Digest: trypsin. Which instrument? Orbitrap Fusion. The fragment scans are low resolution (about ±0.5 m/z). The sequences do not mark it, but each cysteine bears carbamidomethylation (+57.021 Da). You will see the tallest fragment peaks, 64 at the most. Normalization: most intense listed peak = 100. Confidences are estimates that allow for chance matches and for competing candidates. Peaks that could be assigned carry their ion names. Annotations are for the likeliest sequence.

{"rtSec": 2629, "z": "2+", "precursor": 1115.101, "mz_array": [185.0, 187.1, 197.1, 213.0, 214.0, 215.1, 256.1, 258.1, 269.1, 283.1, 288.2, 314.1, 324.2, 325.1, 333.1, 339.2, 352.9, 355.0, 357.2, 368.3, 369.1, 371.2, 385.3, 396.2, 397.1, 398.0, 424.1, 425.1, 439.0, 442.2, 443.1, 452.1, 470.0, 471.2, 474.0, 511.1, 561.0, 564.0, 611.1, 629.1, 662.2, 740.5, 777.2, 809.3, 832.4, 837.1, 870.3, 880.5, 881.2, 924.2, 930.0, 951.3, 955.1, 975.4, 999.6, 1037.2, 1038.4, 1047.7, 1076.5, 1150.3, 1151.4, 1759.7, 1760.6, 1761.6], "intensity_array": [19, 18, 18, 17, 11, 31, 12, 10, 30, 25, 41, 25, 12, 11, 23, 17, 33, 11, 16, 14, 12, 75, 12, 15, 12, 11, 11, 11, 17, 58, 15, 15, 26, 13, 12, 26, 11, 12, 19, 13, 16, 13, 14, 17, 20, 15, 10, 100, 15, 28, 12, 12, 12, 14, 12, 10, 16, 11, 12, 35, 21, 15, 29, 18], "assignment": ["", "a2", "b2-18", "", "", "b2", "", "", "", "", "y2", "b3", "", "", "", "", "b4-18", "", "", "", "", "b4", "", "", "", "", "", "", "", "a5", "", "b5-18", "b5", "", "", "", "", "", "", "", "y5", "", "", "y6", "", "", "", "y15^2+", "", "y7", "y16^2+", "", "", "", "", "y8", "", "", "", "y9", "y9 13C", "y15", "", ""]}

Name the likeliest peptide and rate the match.
TLVGVPGQLDVLLDFMQDLR
Est. probability: 99%

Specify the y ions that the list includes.
y2, y5, y6, y7, y8, y9, y15 and y16.